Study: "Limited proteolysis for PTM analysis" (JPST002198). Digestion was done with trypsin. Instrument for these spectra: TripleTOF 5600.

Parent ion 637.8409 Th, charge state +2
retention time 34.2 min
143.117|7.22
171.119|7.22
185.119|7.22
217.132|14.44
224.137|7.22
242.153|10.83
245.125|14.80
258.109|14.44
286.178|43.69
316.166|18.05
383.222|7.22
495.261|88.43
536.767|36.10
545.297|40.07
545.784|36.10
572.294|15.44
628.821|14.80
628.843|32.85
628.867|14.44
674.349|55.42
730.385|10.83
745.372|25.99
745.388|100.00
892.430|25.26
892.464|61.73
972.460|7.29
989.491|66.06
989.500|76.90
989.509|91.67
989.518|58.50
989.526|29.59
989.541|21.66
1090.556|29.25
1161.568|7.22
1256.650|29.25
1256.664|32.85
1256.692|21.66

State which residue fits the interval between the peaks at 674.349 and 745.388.
The step is 71.039; alanine (A) has residue mass 71.037 and matches it.

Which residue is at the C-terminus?
R = arginine.

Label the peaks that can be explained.
745.388 (y7), 989.509 (y9), 495.261 (y9(2+)), 892.464 (y8), 674.349 (y6), 286.178 (b3), 545.297 (y5), 536.767 (y10-18(2+)), 545.784 (y10(2+)), 628.843 (p-18(2+)), 1090.556 (y10), 316.166 (int. PFA), 572.294 (y11-18(2+)), 258.109 (int. AEG), 730.385 (b7), 383.222 (b4)

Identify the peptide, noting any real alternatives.
1) LATPFAEGEALR (almost certain)

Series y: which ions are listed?
y5, y6, y7, y8, y9 and y10.

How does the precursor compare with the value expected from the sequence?
The error is +0.5 ppm relative to the theoretical m/z of 637.8406.